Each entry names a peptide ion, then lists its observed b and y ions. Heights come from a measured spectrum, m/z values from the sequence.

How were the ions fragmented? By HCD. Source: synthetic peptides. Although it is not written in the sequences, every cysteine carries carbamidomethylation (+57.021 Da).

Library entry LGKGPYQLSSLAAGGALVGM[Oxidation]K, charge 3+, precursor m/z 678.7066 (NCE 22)
147.113:6 [y1]
171.113:1 [b2]
294.148:3 [y2]
299.208:4 [b3]
346.194:1 [y7^2+]
351.170:29 [y3]
356.229:2 [b4]
372.706:4 [b7^2+]
374.705:3 [y8^2+]
410.223:11 [y9^2+]
429.248:6 [b8^2+]
445.742:12 [y10^2+]
450.238:19 [y4]
472.764:10 [b9^2+]
502.284:7 [y11^2+]
516.280:11 [b10^2+]
545.800:3 [y12^2+]
563.322:14 [y5]
572.822:26 [b11^2+]
589.316:3 [y13^2+]
608.340:55 [b12^2+]
616.345:7 [b6]
634.359:9 [y6]
643.859:55 [b13^2+]
645.858:1 [y14^2+]
672.370:22 [b14^2+]
691.381:34 [y7]
700.880:7 [b15^2+]
709.887:1 [y15^2+]
736.399:10 [b16^2+]
744.404:13 [b7]
748.402:100 [y8]
792.941:8 [b17^2+]
819.439:66 [y9]
842.475:7 [b18^2+]
857.488:7 [b8]
890.476:42 [y10]
944.503:6 [b20^2+]
944.520:6 [b9]
961.014:1 [y20^2+]
1003.560:5 [y11]
1031.552:6 [b10]
1090.593:4 [y12]
1144.636:4 [b11]
1177.625:3 [y13]
1215.673:4 [b12]
1286.710:1 [b13]

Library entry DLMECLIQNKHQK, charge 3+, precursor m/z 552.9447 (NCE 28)
147.113:10 [y1]
229.118:30 [b2]
275.171:2 [y2]
360.159:3 [b3]
412.230:5 [y3]
448.259:2 [y7^2+]
504.801:3 [y8^2+]
584.816:19 [y9^2+]
649.338:44 [y10^2+]
714.858:100 [y11^2+]
771.400:2 [y12^2+]
782.427:4 [y6]
895.511:3 [y7]

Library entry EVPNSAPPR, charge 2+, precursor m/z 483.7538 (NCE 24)
175.119:1 [y1]
229.118:4 [b2]
272.172:1 [y2]
326.171:1 [b3]
369.224:10 [y3]
369.698:100 [y7^2+]
419.233:1 [y8^2+]
440.262:3 [y4]
527.294:6 [y5]
598.283:1 [b6]
641.337:4 [y6]
738.389:17 [y7]

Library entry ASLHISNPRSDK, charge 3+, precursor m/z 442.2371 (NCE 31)
147.113:61 [y1]
159.076:25 [b2]
402.204:24 [y7^2+]
409.219:20 [b4]
458.746:44 [y8^2+]
527.275:100 [y9^2+]
589.799:9 [b11^2+]
602.326:19 [y5]
627.333:10 [y11^2+]
716.369:11 [y6]
803.401:54 [y7]

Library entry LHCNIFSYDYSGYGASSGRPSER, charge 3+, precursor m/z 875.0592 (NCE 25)
175.119:7 [y1]
251.150:100 [b2]
411.181:21 [b3]
438.220:1 [y8^2+]
488.246:4 [y4]
502.249:2 [y10^2+]
525.224:9 [b4]
612.292:2 [y12^2+]
638.308:23 [b5]
655.808:2 [y13^2+]
737.339:28 [y14^2+]
785.376:8 [b6]
794.853:7 [y15^2+]
872.408:2 [b7]
876.385:16 [y16^2+]
919.901:27 [y17^2+]
993.435:53 [y18^2+]
1035.472:1 [b8]
1049.977:11 [y19^2+]
1106.998:25 [y20^2+]
1150.499:3 [b9]
1187.014:91 [y21^2+]